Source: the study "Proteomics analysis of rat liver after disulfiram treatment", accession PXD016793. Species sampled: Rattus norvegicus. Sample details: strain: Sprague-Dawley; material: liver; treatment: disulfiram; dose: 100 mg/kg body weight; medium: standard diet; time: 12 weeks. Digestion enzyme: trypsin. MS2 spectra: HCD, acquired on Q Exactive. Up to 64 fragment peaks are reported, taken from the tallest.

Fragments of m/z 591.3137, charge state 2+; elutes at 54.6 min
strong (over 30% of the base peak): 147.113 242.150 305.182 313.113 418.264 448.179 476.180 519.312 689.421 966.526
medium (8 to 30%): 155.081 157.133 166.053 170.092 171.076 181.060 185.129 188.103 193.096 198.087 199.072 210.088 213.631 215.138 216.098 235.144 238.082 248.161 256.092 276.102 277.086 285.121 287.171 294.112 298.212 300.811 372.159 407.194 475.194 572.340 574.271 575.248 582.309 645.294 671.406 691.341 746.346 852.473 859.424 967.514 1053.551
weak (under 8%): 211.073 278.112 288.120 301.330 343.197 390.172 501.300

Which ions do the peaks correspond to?
147.113  y_1
188.103  a_2
198.087  b_2-H2O
199.072  b_2-NH3
215.138  internal-TI
216.098  b_2
248.161  y_2
256.092  b_3-NH3
278.112  internal-GGY
287.171  y_3-H2O
305.182  y_3
313.113  b_4-NH3
343.197  internal-ATIG
418.264  y_4
475.194  b_5-H2O
476.180  b_5-NH3
501.300  y_5-H2O
519.312  y_5
572.340  y_6-H2O
575.248  b_6-NH3
582.309  p-H2O++
645.294  b_7-H2O
671.406  y_7-H2O
689.421  y_7
746.346  b_8-H2O
852.473  y_8
859.424  b_9-H2O
966.526  y_10
1053.551  y_11

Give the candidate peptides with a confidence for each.
QSGGYVATIGTK
Est. probability: 99%

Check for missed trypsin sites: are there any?
No missed sites.